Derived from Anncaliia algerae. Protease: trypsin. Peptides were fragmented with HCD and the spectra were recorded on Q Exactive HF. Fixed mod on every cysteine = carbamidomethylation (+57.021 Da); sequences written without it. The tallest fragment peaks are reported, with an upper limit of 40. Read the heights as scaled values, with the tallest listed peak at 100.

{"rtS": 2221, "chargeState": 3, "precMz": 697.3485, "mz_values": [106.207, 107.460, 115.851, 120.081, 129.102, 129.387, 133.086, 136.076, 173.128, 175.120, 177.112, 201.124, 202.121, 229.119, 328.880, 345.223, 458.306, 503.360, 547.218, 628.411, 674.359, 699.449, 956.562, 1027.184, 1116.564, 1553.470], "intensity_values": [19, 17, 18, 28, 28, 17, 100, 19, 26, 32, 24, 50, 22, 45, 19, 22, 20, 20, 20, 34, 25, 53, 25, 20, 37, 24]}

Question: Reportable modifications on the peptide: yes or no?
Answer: No, none.

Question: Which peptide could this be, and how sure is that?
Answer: ISCADINSICQEAGLLAVR
ID confidence: 0.99

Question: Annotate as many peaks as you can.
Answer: 699.45 is y7+, 201.12 is b2+, 229.12 is int. DI, 1116.56 is y10+, 628.41 is y6+, 175.12 is y1+, 173.13 is a2+, 956.56 is y9+, 345.22 is y3+, 547.22 is b5+, 458.31 is y4+

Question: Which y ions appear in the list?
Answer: y1, y3, y4, y6, y7, y9 and y10.